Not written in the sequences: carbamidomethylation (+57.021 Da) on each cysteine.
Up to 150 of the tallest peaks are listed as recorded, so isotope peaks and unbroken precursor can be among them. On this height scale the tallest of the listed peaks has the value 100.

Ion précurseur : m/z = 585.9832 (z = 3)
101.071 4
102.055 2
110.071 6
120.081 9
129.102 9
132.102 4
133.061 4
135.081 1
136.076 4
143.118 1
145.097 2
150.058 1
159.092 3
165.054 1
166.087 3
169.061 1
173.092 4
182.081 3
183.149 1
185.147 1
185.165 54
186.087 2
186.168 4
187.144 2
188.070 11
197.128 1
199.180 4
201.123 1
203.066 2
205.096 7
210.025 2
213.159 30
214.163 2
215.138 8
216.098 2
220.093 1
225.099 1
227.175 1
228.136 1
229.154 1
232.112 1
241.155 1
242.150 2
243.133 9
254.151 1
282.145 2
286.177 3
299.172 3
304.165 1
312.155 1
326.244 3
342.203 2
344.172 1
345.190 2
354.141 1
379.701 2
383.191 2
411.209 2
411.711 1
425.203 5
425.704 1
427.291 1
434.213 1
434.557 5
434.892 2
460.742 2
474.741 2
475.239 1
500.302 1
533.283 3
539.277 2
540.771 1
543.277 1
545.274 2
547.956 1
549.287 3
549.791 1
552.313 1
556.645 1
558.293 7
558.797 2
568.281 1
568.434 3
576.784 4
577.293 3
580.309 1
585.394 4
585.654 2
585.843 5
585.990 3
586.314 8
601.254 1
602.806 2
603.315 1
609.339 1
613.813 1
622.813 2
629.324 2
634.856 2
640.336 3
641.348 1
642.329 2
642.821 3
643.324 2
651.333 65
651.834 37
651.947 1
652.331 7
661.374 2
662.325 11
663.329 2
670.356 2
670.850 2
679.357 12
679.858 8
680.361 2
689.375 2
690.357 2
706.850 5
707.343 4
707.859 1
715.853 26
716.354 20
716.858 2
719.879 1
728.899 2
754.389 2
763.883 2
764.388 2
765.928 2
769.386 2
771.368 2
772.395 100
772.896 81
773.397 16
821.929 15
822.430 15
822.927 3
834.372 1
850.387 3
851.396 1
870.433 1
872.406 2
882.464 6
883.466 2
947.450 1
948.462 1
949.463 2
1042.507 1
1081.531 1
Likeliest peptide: IVIEPTRIGDETARW
Chance of being right: 99%
Alternative assignments: none close
Mods: none
Monoisotopic mass: 1754.9315 Da
Intensity explained: 68%
Protein: Transmembrane protein 11, mitochondrial (TMEM11, P17152)
Residues: 60-74
Organism: Homo sapiens
Measured neutral mass: 1754.928 Da
Fragment annotation: 772.40 (y13++), 772.90 (y13++ isotope), 651.33 (y11++), 185.17 (a2), 651.83 (y11++ isotope), 213.16 (b2), 715.85 (y12++), 716.35 (y12++ isotope), 773.40 (y13++ 2nd isotope), 822.43 (y14++ isotope), 821.93 (y14++), 662.33 (y5), 243.13 (int IE), 215.14 (int IE-CO), 652.33 (y11++ 2nd isotope), 205.10 (y1), 706.85 (y12-H2O++), 186.17 (a2 isotope), 173.09 (int TA), 640.34 (int PTRIGD), 159.09 (Imm-W), 642.82 (y11-NH3++), 533.28 (y4), 326.24 (b3), 822.93 (y14++ 2nd isotope), 663.33 (y5 isotope), 642.33 (y11-H2O++), 716.86 (y12++ 2nd isotope), 102.06 (Imm-E), 643.32 (y11-NH3++ isotope), 145.10 (int TA-CO), 214.16 (b2 isotope), 764.39 (y13-NH3++ isotope), 342.20 (int VIE), 763.88 (y13-NH3++), 602.81 (y10++), 689.38 (b13-H2O++), 834.37 (y7), 947.45 (y8), 580.31 (parent-NH3+++), 344.17 (y2-NH3), 543.28 (y9-H2O++)

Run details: The material is from Homo sapiens. Sample details: material: prefrontal cortex, sarkosyl-insoluble filament extract; clinical group: FTLD-TDP type C; extract: sarkosyl-insoluble, chymotrypsin digest; fraction: 4. For digestion, chymotrypsin was used. Acquired on Q Exactive Plus with HCD.